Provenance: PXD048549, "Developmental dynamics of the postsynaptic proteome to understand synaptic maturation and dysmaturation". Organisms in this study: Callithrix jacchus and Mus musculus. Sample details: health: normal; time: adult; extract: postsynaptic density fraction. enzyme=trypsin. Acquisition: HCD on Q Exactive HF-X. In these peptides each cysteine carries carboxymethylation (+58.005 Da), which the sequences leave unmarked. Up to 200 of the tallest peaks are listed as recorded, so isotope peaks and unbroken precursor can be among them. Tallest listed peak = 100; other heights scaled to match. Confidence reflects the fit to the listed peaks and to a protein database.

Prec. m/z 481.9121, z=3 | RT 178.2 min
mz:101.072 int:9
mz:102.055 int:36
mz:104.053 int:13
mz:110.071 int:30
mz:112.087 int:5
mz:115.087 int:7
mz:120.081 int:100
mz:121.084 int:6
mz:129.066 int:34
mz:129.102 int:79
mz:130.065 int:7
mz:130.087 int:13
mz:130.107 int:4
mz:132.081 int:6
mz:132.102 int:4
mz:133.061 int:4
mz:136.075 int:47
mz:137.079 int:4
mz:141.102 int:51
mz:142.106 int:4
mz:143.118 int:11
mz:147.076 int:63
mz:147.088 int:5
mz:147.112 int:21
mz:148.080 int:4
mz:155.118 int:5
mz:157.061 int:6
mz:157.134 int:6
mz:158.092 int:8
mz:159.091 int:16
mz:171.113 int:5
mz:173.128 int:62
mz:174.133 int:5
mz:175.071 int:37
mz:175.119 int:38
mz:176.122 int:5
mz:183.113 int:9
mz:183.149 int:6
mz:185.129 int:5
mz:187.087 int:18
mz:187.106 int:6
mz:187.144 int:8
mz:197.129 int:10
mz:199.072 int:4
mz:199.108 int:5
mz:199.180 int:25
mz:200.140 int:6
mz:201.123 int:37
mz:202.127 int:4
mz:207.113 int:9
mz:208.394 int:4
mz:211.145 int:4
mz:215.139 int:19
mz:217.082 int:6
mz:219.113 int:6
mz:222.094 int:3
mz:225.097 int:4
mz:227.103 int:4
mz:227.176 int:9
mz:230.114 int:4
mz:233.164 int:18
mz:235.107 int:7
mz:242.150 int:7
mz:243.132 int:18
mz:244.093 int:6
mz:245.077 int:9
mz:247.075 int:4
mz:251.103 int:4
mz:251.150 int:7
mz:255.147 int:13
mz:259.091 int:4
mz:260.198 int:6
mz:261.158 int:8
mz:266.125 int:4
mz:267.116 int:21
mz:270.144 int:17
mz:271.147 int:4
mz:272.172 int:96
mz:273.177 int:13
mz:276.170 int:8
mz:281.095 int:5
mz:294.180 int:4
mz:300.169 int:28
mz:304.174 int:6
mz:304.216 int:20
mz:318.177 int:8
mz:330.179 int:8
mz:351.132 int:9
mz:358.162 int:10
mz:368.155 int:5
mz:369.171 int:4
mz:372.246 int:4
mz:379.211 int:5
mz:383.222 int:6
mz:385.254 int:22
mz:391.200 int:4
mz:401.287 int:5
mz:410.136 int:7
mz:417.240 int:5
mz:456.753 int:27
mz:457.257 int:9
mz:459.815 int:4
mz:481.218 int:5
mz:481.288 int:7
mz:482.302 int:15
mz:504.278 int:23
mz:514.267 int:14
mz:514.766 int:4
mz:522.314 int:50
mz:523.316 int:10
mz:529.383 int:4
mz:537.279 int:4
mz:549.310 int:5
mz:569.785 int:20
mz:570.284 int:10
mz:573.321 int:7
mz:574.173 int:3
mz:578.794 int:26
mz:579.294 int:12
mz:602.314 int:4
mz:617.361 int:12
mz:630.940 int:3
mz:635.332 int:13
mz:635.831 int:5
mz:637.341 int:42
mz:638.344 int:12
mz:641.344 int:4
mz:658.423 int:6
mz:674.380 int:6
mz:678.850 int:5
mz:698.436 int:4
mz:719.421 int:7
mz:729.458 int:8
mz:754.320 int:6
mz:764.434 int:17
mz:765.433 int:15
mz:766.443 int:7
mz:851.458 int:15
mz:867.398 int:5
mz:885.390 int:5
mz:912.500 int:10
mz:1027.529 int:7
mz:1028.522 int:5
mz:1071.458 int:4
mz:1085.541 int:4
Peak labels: 175.12 (y1); 272.17 (y2); 385.25 (y3); 522.31 (y4); 637.34 (y5); 383.22 (y6^2+); 912.50 (y7); 456.75 (y7^2+); 1027.53 (y8); 514.27 (y8^2+); 578.79 (y9^2+); 635.33 (y10^2+); 678.85 (y11^2+); 175.07 (b2); 158.09 (y1-NH3); 255.15 (y2-NH3); 569.79 (y9-H2O^2+); 157.06 (b2-H2O); 270.14 (b3-H2O); 147.08 (a2); 358.16 (internal-IED); 391.20 (internal-DFK); 102.06 (imm. E); 110.07 (imm. H); 112.09 (imm. R-NH3); 120.08 (imm. F); 121.08 (imm. F M+1); 148.08 (a2 M+1); 176.12 (y1 M+1); 271.15 (b3-H2O M+1); 273.18 (y2 M+1); 457.26 (y7^2+ M+1); 514.77 (y8^2+ M+1); 523.32 (y4 M+1); 570.28 (y9-H2O^2+ M+1); 579.29 (y9^2+ M+1); 635.83 (y10^2+ M+1); 638.34 (y5 M+1)
Candidate: SSIEDFKDHIPR
Certainty: 99%
Close rivals: n/a
Modifications: none | Formula: C63H98N18O21 | Theoretical neutral mass: 1442.7154 Da | Mass error: -0.6 ppm | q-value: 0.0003 | Measured neutral mass: 1442.714 Da | Cleavage: one end was not made by the enzyme | Stretches of unproven order: none